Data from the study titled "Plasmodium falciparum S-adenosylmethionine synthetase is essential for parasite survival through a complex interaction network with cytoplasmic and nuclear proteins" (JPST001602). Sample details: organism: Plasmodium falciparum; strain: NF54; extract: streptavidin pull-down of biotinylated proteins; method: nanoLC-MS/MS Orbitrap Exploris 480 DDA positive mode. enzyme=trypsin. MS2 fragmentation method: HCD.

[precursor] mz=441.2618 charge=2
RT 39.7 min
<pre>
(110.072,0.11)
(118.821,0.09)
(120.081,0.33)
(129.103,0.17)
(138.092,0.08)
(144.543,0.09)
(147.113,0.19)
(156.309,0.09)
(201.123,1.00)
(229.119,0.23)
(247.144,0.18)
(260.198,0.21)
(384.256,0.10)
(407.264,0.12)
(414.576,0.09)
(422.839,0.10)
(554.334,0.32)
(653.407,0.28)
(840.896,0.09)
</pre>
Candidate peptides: {"DLVFFLK": "99%"}
Mods: none
Calculated monoisotopic mass: 880.5058 Da
Error: +3.6 ppm
Cleavages seen: 5 of 6
Neutral mass: 880.509 Da
Residues whose order the peaks leave open: D1-L2
Peak identities: 120.081 = Imm-F; 129.103 = y(1)-H2O; 147.113 = y(1); 201.123 = a(2); 229.119 = b(2); 247.144 = int. VF; 260.198 = y(2); 407.264 = y(3); 554.334 = y(4); 653.407 = y(5)